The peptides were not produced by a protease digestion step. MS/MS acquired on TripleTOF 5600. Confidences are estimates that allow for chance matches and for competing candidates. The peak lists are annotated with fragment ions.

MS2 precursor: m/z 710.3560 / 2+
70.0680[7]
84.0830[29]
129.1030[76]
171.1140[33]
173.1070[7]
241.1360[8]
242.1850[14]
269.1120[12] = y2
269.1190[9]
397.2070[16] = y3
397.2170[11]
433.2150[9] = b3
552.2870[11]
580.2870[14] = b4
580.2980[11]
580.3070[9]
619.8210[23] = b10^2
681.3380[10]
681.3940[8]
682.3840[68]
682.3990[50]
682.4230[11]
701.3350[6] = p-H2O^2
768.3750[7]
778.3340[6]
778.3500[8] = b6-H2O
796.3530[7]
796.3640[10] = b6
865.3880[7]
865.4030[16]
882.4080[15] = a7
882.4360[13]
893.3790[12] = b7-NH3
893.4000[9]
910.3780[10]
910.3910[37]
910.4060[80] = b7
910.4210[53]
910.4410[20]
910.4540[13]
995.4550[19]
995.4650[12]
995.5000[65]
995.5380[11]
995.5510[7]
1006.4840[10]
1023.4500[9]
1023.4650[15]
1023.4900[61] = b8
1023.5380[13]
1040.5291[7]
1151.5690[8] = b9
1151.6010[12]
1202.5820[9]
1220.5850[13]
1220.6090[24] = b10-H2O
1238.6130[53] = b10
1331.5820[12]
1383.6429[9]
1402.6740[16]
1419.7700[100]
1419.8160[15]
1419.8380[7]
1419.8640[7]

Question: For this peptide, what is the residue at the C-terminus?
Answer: Y, that is, tyrosine.

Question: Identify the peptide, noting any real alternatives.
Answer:
#1 REFFESNIKSY - 0.99

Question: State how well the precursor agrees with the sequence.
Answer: Computed m/z 710.3488, giving +10.1 ppm error.

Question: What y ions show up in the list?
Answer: y2 and y3.